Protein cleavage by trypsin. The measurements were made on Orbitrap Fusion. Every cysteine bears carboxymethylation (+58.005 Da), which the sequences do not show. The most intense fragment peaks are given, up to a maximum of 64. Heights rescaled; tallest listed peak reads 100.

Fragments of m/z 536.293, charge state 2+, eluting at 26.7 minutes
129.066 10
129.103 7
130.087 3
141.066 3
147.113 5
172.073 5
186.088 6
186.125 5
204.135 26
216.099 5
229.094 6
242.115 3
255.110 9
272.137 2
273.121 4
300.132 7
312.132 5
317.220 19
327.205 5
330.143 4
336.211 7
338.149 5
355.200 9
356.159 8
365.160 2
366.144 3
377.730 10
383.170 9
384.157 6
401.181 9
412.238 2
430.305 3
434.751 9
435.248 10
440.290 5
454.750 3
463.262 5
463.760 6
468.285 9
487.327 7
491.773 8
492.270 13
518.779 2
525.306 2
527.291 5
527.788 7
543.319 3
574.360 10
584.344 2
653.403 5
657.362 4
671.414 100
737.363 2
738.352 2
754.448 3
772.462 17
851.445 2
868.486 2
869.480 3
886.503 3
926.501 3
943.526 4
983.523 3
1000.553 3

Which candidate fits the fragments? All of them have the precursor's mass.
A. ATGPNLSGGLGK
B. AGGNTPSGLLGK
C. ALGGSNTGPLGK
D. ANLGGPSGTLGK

Answer: B, AGGNTPSGLLGK. Matched ions (b and y): 4 for A, 16 for B, 4 for C and 6 for D.

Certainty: very strong
Matched peaks: y1 at 147.113, y2 at 204.135, y3 at 317.220, y4 at 430.305, y5 at 487.327, y6 at 574.360, y7 at 671.414, y7^2 at 336.211, y8 at 772.462, y9 at 886.503, y10 at 943.526, y11 at 1000.553, b2 at 129.066, b3 at 186.088, b4 at 300.132, b5 at 401.181, y1-H2O at 129.103, y1-NH3 at 130.087, y2-H2O at 186.125, y7-H2O at 653.403, y7-H2O^2 at 327.205, y8-H2O at 754.448, y8-H2O^2 at 377.730, y9-NH3 at 869.480, y9-H2O^2 at 434.751, y10-NH3 at 926.501, y10-H2O^2 at 463.262, y11-NH3 at 983.523, y11-H2O^2 at 491.773, y11-NH3^2 at 492.270, b5-H2O at 383.170, b5-NH3 at 384.157, b9-H2O at 737.363, b9-NH3 at 738.352, a4 at 272.137, prec-H2O^2 at 527.291, prec-NH3^2 at 527.788, int. GN at 172.073, int. NT at 216.099, int. GGN at 229.094, int. PSG at 242.115, int. GNT-H2O at 255.110, int. GNT at 273.121, int. GGNT at 330.143, int. PSGL at 355.200, int. PSGLL at 468.285, int. PSGLLG at 525.306